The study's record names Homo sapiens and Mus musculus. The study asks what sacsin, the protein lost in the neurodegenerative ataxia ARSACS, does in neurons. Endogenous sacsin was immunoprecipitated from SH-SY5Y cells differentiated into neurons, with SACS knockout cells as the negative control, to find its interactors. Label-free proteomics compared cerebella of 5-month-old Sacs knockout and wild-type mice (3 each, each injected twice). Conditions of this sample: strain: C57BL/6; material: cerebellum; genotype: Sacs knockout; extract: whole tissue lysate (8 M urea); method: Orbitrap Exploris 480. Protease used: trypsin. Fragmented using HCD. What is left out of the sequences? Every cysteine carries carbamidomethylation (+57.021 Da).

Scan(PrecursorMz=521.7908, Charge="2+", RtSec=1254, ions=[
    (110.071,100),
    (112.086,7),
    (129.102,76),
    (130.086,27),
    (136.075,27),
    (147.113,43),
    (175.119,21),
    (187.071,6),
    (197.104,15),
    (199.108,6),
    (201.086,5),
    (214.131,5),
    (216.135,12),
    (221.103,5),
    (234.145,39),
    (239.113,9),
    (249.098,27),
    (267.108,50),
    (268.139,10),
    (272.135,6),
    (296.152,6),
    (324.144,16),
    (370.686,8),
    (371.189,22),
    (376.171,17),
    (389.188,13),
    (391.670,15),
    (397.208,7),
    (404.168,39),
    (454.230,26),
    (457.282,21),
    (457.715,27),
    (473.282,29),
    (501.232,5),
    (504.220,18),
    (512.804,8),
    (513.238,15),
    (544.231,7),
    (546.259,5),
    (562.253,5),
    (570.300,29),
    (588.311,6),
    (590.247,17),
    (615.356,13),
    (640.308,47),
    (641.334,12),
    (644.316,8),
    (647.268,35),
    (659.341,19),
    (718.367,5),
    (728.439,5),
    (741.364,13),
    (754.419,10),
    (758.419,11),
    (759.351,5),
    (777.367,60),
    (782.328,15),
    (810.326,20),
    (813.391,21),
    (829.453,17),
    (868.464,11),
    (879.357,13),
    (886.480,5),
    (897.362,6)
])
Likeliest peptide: GRAVADALNR
Confidence: 99%
Modified residues: none | Calculated mass: 1041.5679 Da | Error: -0.9 ppm | Protein match: Microtubule-associated protein 6 (Map6, Q7TSJ2) | Protein positions: 407-416 | Taxon: Mus musculus | Observed mass: 1041.567 Da
What each peak is: 473.282 (y(4)); 570.300 (b(6)); 175.119 (y(1)); 659.341 (y(6)); 829.453 (y(8)); 197.104 (b(2)-17); 641.334 (b(7)); 758.419 (y(7)); 868.464 (b(9)); 754.419 (b(8)); 268.139 (b(3)-17); 112.086 (imm. R-17); 588.311 (y(5)); 272.135 (y(2)-17); 214.131 (b(2))